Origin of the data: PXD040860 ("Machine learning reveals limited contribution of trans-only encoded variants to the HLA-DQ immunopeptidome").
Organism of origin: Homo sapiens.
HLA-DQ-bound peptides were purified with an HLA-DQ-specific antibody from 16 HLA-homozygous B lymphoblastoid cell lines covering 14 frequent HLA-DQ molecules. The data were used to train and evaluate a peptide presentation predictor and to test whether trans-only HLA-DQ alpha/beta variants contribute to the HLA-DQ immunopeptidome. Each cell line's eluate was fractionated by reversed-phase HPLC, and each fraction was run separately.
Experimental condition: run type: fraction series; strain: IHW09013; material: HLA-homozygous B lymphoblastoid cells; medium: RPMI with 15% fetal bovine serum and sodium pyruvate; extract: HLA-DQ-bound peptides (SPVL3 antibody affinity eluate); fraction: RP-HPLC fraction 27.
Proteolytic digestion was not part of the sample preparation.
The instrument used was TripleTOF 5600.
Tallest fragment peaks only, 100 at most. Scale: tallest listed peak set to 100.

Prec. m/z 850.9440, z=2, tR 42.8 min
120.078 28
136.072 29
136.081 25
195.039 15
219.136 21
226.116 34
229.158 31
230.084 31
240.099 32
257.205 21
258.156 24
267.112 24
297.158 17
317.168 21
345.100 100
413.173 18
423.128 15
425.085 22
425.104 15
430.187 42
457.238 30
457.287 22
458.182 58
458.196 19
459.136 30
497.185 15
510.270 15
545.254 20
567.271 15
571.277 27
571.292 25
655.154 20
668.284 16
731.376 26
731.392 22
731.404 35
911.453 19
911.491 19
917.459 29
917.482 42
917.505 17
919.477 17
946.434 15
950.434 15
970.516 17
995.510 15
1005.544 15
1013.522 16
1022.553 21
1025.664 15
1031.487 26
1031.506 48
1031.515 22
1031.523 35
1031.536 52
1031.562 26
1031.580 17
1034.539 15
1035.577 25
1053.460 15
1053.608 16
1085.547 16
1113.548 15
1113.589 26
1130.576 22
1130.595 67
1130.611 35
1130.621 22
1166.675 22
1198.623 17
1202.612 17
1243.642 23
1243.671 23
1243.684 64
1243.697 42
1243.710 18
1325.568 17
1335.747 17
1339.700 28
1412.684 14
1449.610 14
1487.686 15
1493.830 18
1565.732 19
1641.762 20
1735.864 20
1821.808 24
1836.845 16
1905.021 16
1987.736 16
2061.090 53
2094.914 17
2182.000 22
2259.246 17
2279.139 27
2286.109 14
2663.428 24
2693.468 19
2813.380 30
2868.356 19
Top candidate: NDDIIVNWVNETLR
Probability: 90%
Elemental formula: C74H117N21O25
Precursor error: +12.0 ppm
Protein's organism: Homo sapiens
Observed mass: 1699.873 Da
Order taken from the database: N1-D2, V9-R14
Labelled peaks:
| m/z | ion |
|---|---|
| 230.084 | b2 |
| 345.100 | b3 |
| 430.187 | a4 |
| 458.182 | b4 |
| 571.277 | b5 |
| 731.404 | y6 |
| 917.482 | y7 |
| 1013.522 | y8-H2O |
| 1031.523 | y8 |
| 1113.589 | y9-NH3 |
| 1130.595 | y9 |
| 1243.684 | y10 |
| 1339.700 | y11-NH3 |